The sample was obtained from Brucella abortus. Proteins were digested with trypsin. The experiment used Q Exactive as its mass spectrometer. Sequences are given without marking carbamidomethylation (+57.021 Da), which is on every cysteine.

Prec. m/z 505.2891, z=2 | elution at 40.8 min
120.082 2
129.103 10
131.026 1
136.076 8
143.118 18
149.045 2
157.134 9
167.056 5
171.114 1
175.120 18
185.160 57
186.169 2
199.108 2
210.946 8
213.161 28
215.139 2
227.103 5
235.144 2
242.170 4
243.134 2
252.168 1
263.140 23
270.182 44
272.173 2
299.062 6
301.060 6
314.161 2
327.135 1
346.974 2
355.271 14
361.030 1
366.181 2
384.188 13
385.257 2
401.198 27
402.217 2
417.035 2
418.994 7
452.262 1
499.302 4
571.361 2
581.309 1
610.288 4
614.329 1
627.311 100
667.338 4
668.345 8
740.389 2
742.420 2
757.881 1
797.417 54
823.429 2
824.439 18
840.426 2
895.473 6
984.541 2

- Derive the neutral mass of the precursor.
  The calculation (m/z − 1.00728) × 2 returns 1008.564 Da.

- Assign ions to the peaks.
  175.120 (y1 +R) | 627.311 (y5) | 314.161 (y5++) | 740.389 (y6 +I) | 797.417 (y7 +G) | 213.161 (b2 +LV) | 270.182 (b3 +G) | 384.188 (y3-NH3) | 610.288 (y5-NH3) | 143.118 (int. GI-CO) | 171.114 (int. GI) | 199.108 (int. PE-CO) | 227.103 (int. PE)

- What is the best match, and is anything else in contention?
  LVGIPEPER (confidence 98%)

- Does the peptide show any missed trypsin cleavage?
  None present.

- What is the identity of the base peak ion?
  m/z 627.311 is identified as y5, representing the last 5 residues (PEPER), charge 1+.

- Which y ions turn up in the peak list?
  y1, y5, y6 and y7.